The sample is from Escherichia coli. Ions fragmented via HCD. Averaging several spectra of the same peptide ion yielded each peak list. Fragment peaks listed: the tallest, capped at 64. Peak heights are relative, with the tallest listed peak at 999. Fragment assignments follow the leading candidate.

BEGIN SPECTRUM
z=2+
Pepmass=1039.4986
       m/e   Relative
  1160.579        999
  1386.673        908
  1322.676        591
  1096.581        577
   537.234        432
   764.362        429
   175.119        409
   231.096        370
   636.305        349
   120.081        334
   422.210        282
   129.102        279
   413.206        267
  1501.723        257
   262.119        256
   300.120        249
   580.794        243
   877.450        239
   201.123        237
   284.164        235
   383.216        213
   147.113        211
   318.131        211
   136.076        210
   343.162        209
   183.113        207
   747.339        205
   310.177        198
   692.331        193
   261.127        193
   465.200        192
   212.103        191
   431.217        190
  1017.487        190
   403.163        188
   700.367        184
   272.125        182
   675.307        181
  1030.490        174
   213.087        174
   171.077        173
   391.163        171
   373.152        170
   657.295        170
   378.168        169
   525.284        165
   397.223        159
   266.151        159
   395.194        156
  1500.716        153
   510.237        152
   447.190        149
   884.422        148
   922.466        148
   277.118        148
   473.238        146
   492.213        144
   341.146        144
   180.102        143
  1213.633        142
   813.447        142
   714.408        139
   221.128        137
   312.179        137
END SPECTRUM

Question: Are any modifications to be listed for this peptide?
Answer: Yes. Modification(s): oxidation on M15.

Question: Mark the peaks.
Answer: y1 +K (147.113); y3 +M[+15.9949]Q (422.210); y4 +D (537.234); y5 +V (636.305); y6 +Q (764.362); y7 +I (877.450); y9 +PW (1160.579); y9²⁺ (580.794); y11 +PE (1386.673); y12 +N (1500.716); b2 +LS (201.123); b4 +TE (431.217); b6 +FN (692.331); y1-H2O (129.102); y4-CH4SO (473.238); y6-CH4SO (700.367); y6-NH3 (747.339); y7-CH4SO (813.447); y9-CH4SO (1096.581); y11-CH4SO (1322.676); b2-H2O (183.113); b3-H2O (284.164); b4-H2O (413.206); b6-NH3 (675.307); precursor-H2O²⁺ (1030.490); internal NP (212.103); internal TE-H2O (213.087); internal TE (231.096); internal FN (262.119); internal EF (277.118); internal STE-H2O (300.120); internal STE (318.131); internal NPE (341.146); internal QVD (343.162); internal EFN-H2O (373.152); internal TEF (378.168); internal EFN (391.163); internal PWI (397.223); internal STEF (465.200); internal TEFN (492.213); internal PEPW (510.237); internal PWIQ (525.284); F immonium (120.081); y12 13C (1501.723)

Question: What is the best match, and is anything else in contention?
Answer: LSTEFNPEPWIQVDM[+15.9949]QK (0.99)